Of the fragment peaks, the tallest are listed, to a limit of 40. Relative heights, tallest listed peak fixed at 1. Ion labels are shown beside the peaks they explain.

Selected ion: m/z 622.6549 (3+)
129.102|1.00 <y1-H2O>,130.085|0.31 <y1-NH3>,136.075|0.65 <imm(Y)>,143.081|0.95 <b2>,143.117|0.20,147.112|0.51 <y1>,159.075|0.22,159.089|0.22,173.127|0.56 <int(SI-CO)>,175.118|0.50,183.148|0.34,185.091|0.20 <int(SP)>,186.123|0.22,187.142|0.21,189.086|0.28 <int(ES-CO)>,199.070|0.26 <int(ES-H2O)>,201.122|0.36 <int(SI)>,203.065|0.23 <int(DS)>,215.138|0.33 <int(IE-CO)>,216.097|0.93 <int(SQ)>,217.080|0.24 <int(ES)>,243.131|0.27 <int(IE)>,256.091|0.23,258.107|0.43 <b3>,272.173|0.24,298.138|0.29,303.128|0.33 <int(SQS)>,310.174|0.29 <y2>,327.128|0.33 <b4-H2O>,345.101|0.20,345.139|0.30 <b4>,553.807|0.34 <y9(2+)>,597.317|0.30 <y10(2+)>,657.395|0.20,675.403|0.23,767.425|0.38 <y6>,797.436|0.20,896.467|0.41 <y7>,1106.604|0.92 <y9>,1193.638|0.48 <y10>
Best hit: AADSISQSPIESEKLYK (confidence 99%)
Modified residues: none
Elemental formula: C81H132N20O30
Precursor error: +0.6 ppm
Bonds covered: 9 of 16
Protein's organism: Phaeodactylum tricornutum

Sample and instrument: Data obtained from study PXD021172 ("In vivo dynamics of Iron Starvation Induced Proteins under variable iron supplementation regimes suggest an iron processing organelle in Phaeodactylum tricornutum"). The sample under study is from Phaeodactylum tricornutum. The sample: material: cells. Digestion protease: trypsin. MS used: Q Exactive Plus.